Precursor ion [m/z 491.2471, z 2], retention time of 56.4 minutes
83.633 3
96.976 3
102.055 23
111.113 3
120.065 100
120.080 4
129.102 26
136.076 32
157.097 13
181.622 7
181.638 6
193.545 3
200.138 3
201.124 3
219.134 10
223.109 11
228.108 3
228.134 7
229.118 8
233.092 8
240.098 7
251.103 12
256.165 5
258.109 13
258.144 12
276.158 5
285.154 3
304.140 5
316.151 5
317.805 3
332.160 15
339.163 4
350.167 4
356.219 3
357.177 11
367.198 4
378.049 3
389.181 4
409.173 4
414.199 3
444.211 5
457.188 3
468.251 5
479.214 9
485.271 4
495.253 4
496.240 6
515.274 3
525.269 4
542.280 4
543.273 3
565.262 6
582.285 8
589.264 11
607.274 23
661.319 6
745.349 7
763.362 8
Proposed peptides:
- YSVEQVGVT (0.99)
PTMs: none
Theoretical neutral mass: 980.4815 Da
Explained intensity: 78%
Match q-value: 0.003
Source protein: Photosystem II CP47 reaction center protein (psbB, P56777)
Residues: 390-398
Organism: Arabidopsis thaliana
Neutral mass: 980.480 Da
Cleavage: one end was not made by the enzyme
Order not shown by the fragments: Y1-S2
Peak labels: 102.055 y1-H2O, 120.065 y1, 129.102 int. VG-CO, 136.076 Imm-Y, 157.097 int. VG, 200.138 int. QV-CO, 201.124 y2-H2O, 219.134 y2, 223.109 a2, 228.134 int. QV, 229.118 int. VE, 233.092 b2-H2O, 240.098 int. EQ-H2O, 251.103 b2, 256.165 int. VGV, 258.109 int. EQ, 258.144 y3-H2O, 276.158 y3, 285.154 int. QVG, 316.151 int. SVE, 332.160 b3-H2O, 350.167 b3, 357.177 int. VEQ, 414.199 int. EQVG, 444.211 int. SVEQ, 479.214 b4, 485.271 y5-H2O, 589.264 b5-H2O, 607.274 b5, 745.349 b7-H2O, 763.362 b7

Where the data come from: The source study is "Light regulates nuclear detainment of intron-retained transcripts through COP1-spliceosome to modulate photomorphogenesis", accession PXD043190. The sample analysed here came from Arabidopsis thaliana. The sample: genotype: DCS1 overexpression (YFP tag); treatment: immunoprecipitation bait DCS1 (YFP tag). Proteolytic enzyme: trypsin. Peptides were fragmented with HCD and the spectra were recorded on Orbitrap Fusion.